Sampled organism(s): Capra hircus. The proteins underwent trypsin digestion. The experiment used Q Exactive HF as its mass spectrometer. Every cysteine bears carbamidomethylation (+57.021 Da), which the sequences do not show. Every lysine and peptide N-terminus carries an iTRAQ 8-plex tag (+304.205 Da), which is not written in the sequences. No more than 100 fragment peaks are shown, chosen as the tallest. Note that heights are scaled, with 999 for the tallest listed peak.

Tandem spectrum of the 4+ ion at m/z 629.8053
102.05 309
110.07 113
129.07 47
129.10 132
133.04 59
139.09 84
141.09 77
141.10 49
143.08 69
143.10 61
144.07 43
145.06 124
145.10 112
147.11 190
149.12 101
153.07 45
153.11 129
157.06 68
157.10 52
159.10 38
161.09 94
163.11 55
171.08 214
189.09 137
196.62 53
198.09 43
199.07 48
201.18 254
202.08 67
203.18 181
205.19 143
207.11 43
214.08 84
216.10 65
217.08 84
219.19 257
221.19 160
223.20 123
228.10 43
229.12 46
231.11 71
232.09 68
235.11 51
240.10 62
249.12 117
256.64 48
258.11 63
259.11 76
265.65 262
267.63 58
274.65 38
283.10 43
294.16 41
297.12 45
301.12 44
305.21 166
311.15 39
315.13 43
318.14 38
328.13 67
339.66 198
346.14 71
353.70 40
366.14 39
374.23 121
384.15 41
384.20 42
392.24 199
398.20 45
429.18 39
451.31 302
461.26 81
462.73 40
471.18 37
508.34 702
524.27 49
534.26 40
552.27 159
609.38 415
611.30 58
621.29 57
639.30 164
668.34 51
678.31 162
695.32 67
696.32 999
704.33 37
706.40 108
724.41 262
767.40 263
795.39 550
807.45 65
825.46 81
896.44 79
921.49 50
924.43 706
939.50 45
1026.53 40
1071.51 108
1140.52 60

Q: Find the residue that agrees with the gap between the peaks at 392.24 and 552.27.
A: Gap of 160.03 observed, consistent with residue mass 160.03 for cysteine (C) with carbamidomethylation.

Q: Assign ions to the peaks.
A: 451.31 (y1 +K) | 508.34 (y2 +G) | 609.38 (y3 +T) | 724.41 (y4 +D) | 825.46 (y5 +T) | 939.50 (y6 +N) | 1026.53 (y7 +S) | 392.24 (b1 +S) | 552.27 (b2 +C) | 639.30 (b3 +S) | 696.32 (b4 +G) | 795.39 (b5 +V) | 924.43 (b6 +E) | 1071.51 (b7 +F) | 706.40 (y4-H2O) | 353.70 (y4-H2O^2) | 807.45 (y5-H2O) | 921.49 (y6-H2O) | 461.26 (y6-H2O^2) | 534.26 (b2-H2O) | 621.29 (b3-H2O) | 678.31 (b4-H2O) | 1140.52 (b8-H2O) | 524.27 (a2) | 611.30 (a3) | 767.40 (a5) | 896.44 (a6) | 129.10 (GV-CO internal) | 145.06 (SG internal) | 157.10 (GV internal) | 161.09 (ST-CO internal) | 171.08 (ST-H2O internal) | 189.09 (ST internal) | 198.09 (NT-H2O internal) | 202.08 (SN internal) | 207.11 (FS-CO internal) | 214.08 (SGS-H2O internal) | 216.10 (NT internal) | 232.09 (SGS internal) | 235.11 (FS internal) | 102.05 (imm E) | 133.04 (imm C(cam)) | 305.21 (cleaved tag)

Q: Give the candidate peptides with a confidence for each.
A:
- SCSGVEFSTSGSSNTDTGK: 99%

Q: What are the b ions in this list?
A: b1, b2, b3, b4, b5, b6 and b7.

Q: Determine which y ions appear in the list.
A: y1, y2, y3, y4, y5, y6 and y7.

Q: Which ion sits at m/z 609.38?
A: The signal at m/z 609.38 is annotated y3: the last 3 residues (TGK), charge 1+.

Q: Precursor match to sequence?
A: Referenced to the computed m/z of 629.8062, the error is -1.5 ppm.